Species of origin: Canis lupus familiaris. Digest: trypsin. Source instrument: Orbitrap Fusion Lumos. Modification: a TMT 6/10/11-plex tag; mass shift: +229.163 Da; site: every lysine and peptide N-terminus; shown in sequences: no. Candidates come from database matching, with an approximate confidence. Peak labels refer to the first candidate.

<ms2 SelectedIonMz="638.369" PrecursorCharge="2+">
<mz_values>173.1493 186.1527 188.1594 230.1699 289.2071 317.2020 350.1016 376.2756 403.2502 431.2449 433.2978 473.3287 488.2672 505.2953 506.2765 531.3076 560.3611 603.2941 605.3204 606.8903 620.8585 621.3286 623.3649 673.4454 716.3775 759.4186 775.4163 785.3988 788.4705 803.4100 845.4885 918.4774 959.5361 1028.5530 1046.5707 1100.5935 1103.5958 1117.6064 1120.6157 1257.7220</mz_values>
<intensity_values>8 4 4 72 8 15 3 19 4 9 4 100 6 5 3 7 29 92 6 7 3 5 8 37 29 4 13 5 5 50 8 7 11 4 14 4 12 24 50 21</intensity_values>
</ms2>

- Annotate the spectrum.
  376.2756 = y1, 473.3287 = y2, 560.3611 = y3, 673.4454 = y4, 788.4705 = y5, 845.4885 = y6, 959.5361 = y7, 317.2020 = b1, 431.2449 = b2, 488.2672 = b3, 603.2941 = b4, 716.3775 = b5, 803.4100 = b6, 785.3988 = b6-H2O, 289.2071 = a1, 403.2502 = a2, 775.4163 = a6, 230.1699 = whole tag

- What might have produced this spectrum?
  SNGDLSPK - high, 99%

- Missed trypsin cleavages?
  No missed cleavages.

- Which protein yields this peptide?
  MARCKS-related protein (LOC119875993, A0A8C0PQM0), residues 36 to 43; number of other genes with the same peptide: 3.

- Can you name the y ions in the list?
  y1, y2, y3, y4, y5, y6 and y7.